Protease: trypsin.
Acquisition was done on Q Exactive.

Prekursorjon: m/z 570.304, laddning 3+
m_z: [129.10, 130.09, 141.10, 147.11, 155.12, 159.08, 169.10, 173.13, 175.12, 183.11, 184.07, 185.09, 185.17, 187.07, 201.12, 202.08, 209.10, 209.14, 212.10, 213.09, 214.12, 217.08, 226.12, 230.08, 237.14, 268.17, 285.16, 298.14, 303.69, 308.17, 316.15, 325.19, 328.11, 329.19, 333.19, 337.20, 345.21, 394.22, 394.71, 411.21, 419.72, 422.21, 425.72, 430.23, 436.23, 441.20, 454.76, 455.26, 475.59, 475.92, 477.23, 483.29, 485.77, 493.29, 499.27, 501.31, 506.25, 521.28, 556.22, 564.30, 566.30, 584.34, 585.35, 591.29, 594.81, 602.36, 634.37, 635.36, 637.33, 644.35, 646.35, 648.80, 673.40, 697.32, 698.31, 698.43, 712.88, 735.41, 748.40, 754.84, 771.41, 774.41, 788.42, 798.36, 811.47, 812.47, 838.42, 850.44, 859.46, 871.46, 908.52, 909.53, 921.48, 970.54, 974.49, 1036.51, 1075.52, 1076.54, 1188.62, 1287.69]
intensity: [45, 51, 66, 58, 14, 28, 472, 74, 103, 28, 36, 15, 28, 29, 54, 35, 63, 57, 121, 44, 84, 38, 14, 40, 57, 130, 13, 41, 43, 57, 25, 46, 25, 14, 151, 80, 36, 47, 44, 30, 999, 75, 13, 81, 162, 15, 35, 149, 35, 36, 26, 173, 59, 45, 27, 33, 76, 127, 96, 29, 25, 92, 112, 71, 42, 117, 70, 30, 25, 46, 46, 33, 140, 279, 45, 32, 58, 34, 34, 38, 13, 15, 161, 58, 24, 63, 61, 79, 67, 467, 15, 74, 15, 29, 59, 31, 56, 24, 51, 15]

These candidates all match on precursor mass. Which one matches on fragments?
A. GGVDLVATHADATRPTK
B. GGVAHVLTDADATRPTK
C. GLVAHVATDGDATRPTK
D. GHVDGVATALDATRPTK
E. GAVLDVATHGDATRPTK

It's B: GGVAHVLTDADATRPTK.

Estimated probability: 99%
Fragment assignments: 129.10 y1-H2O+; 130.09 y1-NH3+; 147.11 y1+; 214.12 b3+; 285.16 b4+; 308.17 VAH internal; 329.19 ATR internal; 337.20 y6++; 345.21 y3+; 394.22 a5+; 394.71 y7++; 422.21 b5+; 425.72 b9++; 430.23 y8++; 493.29 a6+; 499.27 y14+++; 501.31 y4+; 521.28 b6+; 564.30 precursor-H2O+++; 584.34 y5-H2O+; 594.81 y11++; 602.36 y5+; 634.37 b7+; 644.35 y12++; 673.40 y6+; 712.88 y13++; 735.41 b8+; 748.40 y14++; 771.41 y7-NH3+; 788.42 y7+; 850.44 b9+; 859.46 y8+; 921.48 b10+; 974.49 y9+; 1036.51 b11+; 1075.52 y10+; 1188.62 y11+; 1287.69 y12+